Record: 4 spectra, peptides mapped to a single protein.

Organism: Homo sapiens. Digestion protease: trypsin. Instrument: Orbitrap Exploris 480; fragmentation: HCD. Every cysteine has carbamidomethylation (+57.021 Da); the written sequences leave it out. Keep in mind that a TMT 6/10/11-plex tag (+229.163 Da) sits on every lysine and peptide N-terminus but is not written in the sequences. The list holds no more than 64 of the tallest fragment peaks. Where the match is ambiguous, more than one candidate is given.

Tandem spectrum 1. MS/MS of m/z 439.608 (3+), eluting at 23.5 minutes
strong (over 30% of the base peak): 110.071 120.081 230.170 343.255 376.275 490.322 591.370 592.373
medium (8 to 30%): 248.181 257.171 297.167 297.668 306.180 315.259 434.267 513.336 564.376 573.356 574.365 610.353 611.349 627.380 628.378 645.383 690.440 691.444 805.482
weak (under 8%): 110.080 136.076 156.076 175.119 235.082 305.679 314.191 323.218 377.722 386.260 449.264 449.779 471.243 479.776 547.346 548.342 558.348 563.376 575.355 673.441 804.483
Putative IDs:
#1 IFTVNHK, very strong, 99%
Fragment assignments:
  110.07 imm H
  376.28 y1
  230.17 whole tag
  343.26 b1
  490.32 b2
  591.37 b3
  120.08 imm F
  513.34 y2
  257.17 y2^2
  315.26 a1
  627.38 y3
  690.44 b4
  573.36 b3-H2O
  610.35 y3-NH3
  305.68 y3-NH3^2
  804.48 b5
  563.38 a3
  314.19 y3^2

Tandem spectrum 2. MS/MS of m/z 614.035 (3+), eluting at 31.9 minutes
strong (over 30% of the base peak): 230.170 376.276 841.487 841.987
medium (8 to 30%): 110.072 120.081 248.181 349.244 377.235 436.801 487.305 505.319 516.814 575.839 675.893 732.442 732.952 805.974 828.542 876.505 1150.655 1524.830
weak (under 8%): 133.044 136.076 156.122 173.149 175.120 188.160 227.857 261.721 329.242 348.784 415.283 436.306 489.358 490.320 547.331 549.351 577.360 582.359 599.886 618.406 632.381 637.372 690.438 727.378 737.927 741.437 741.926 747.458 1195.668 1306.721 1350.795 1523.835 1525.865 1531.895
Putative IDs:
#1 FISLGEACKK, very strong, 99%
Fragment assignments:
  230.17 whole tag
  376.28 y1
  120.08 imm F
  377.24 b1
  675.89 y8^2
  732.44 y9^2
  575.84 y6^2
  349.24 a1
  876.51 b6
  1150.66 y6
  690.44 b4
  632.38 y7^2
  1350.80 y8
  577.36 b3
  490.32 b2
  133.04 imm C(cam)
  747.46 b5
  547.33 y5^2
  549.35 a3

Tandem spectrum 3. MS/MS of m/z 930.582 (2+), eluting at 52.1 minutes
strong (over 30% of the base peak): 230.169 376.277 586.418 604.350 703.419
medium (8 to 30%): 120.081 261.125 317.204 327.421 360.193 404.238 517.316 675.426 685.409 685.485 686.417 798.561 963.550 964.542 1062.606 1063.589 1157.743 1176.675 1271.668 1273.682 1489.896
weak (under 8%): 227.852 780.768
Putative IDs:
#1 SSLSVPYVIVPLK, very strong, 99%
Fragment assignments:
  586.42 y3
  604.35 b4
  703.42 b5
  230.17 whole tag
  376.28 y1
  517.32 b3
  360.19 int VPY
  675.43 a5
  1157.74 y8
  404.24 b2
  1062.61 b8
  685.49 y4
  798.56 y5
  261.13 int PY
  685.41 b5-H2O
  963.55 b7
  317.20 b1

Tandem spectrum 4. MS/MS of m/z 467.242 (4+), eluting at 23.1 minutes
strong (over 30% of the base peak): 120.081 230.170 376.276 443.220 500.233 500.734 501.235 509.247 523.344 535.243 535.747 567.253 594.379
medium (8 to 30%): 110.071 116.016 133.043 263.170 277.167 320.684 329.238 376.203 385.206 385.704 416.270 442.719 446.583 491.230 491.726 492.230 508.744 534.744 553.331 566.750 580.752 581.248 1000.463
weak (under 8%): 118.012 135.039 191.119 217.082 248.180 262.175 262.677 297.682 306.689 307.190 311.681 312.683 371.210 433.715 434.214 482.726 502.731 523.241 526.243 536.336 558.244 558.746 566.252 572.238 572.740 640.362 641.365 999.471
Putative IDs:
#1 VSHSEDDCLAFK, very strong, 99%
Fragment assignments:
  376.28 y1
  523.34 y2
  120.08 imm F
  500.23 b7^2
  594.38 y3
  230.17 whole tag
  133.04 imm C(cam)
  553.33 b3
  442.72 b6^2
  110.07 imm H
  320.68 b4^2
  492.23 int CLAF
  277.17 b3^2
  416.27 b2
  376.20 b5-H2O^2
  385.21 b5^2
  491.23 b7-H2O^2
  329.24 b1
  217.08 int SE
  433.72 b6-H2O^2
  262.18 y2^2
  311.68 b4-H2O^2
  640.36 b4

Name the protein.
Complement C3 (C3, P01024).